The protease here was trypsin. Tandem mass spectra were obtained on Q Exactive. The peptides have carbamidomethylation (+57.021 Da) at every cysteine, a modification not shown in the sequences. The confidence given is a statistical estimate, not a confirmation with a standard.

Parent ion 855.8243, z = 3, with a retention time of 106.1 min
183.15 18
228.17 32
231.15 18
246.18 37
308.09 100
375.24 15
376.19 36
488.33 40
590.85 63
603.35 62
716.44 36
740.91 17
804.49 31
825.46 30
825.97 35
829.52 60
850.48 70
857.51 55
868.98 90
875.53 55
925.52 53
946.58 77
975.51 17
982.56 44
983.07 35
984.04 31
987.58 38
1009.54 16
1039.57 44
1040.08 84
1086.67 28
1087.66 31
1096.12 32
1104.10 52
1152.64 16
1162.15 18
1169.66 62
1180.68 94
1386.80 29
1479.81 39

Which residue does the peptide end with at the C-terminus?
Lysine (K).

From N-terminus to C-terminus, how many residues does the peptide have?
Length: 24 residues.

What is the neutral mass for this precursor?
It is 2564.451 Da, since (m/z − 1.00728) × 3 gives that value.

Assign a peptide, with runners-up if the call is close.
KVFLDLLSAVANNPHAAFGLQLVK - confident

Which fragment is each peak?
y2 = 246.18 | y7 = 804.49 | y8 = 875.53 | y9 = 946.58 | y11 = 1180.68 | y11++ = 590.85 | y14 = 1479.81 | y16++ = 825.46 | y17++ = 868.98 | y18++ = 925.52 | y20++ = 1039.57 | y21++ = 1096.12 | y22++ = 1169.66 | b2 = 228.17 | b3 = 375.24 | b4 = 488.33 | b5 = 603.35 | b6 = 716.44 | b7 = 829.52 | b9 = 987.58 | b10 = 1086.67 | b20++ = 1040.08 | b21++ = 1104.10 | internal FLD = 376.19 | y16++ iso1 = 825.97

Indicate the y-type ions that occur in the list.
y2, y7, y8, y9, y11, y14, y16, y17, y18, y20, y21 and y22.

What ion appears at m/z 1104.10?
The peak at m/z 1104.10 is the ion b21++, which here means the first 21 residues (KVFLDLLSAVANNPHAAFGLQ), charge 2+.

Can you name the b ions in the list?
b2, b3, b4, b5, b6, b7, b9, b10, b20 and b21.